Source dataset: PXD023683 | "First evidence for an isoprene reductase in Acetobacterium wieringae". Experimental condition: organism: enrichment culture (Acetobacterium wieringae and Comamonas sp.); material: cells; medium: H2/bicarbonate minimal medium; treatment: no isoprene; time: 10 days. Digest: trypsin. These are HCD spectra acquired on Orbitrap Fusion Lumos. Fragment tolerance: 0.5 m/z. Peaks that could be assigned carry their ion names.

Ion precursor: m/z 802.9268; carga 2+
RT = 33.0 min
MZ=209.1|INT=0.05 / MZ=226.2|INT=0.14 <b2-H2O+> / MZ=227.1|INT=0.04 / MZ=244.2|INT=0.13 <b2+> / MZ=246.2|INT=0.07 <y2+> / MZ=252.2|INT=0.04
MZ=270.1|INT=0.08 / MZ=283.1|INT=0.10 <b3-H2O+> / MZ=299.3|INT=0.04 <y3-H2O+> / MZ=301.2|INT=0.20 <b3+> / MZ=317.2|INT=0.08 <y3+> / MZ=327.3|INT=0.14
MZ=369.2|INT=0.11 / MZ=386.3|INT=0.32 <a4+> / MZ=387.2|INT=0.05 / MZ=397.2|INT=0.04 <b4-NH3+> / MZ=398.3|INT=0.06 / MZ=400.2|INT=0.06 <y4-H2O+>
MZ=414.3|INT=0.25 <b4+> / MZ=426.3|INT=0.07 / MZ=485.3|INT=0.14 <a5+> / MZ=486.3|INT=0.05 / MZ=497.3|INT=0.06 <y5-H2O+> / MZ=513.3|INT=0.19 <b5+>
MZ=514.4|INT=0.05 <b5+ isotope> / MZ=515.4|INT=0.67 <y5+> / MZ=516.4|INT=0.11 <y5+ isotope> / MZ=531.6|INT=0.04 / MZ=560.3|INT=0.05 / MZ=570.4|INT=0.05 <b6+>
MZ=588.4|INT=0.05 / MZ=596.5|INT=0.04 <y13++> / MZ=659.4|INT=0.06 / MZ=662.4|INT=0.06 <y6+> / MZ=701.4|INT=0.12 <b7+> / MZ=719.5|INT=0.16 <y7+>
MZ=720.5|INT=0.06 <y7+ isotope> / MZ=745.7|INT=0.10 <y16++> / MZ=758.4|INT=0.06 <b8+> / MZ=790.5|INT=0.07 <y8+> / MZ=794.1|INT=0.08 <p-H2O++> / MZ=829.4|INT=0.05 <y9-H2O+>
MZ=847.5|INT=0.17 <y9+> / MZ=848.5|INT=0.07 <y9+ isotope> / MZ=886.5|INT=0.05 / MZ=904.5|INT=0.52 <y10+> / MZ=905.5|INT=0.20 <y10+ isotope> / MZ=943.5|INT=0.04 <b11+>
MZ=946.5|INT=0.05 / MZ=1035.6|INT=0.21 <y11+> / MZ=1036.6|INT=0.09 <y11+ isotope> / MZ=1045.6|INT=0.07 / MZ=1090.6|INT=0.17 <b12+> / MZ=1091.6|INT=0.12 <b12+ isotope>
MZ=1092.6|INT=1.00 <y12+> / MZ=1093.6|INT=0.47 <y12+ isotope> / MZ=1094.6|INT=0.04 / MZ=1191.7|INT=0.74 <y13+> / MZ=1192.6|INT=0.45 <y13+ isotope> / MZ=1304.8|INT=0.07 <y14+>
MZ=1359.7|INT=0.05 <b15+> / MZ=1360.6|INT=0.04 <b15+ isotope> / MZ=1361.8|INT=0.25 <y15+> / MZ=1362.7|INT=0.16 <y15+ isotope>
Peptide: DKGIVGMGGAGFPTAVK
Certainty: confident, 99%
Modifications: none
Theoretical neutral mass: 1603.8392 Da
Precursor mass error: -0.1 ppm
Matched intensity: 88%
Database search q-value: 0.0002